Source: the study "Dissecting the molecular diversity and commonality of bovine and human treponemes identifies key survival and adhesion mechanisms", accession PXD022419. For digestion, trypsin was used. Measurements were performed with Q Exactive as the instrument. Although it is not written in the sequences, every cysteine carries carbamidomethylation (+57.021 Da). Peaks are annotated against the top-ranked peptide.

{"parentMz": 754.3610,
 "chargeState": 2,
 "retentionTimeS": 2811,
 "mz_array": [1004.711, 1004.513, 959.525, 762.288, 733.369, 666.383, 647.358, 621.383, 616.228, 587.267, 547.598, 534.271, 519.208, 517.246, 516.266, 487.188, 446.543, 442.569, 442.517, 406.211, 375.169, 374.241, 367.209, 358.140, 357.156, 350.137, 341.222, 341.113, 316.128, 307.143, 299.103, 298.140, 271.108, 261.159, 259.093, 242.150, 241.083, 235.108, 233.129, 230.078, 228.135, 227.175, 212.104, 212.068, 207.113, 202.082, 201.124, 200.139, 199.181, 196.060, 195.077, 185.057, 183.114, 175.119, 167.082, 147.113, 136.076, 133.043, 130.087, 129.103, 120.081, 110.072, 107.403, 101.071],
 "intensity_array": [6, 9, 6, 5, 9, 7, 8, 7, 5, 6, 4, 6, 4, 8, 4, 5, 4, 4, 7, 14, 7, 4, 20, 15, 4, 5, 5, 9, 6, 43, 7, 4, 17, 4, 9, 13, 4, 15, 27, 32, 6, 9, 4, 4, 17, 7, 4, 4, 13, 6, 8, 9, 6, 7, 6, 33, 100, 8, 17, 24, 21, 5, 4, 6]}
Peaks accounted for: 147.113: y1, 307.143: y2, 406.211: y3, 534.271: y4, 647.358: y5, 1004.513: y8, 212.104: b2, 375.169: b3, 762.288: b6, 129.103: y1-H2O, 130.087: y1-NH3, 517.246: y4-NH3, 195.077: b2-NH3, 357.156: b3-H2O, 358.140: b3-NH3, 487.188: b4-NH3, 616.228: b5-NH3, 200.139: int QV-CO, 228.135: int QV, 241.083: int EE-H2O, 242.150: int LQ, 259.093: int EE, 341.222: int VLQ, 519.208: int PYEE, 101.071: imm(Q), 133.043: imm(C(cam)), 136.076: imm(Y)
Proposed sequence: NPYEEEVLQVCK [high, 99%]
PTMs: only the fixed ones; Mass error: +3.3 ppm; Bonds covered: 9 of 11; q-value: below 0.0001; Protein match: HAMP domain protein (Modular protein) (FUT82_00630, A0A0B7GU10); Residues: 99-110; Measured neutral mass: 1506.707 Da; Residues whose order the peaks leave open: N1-P2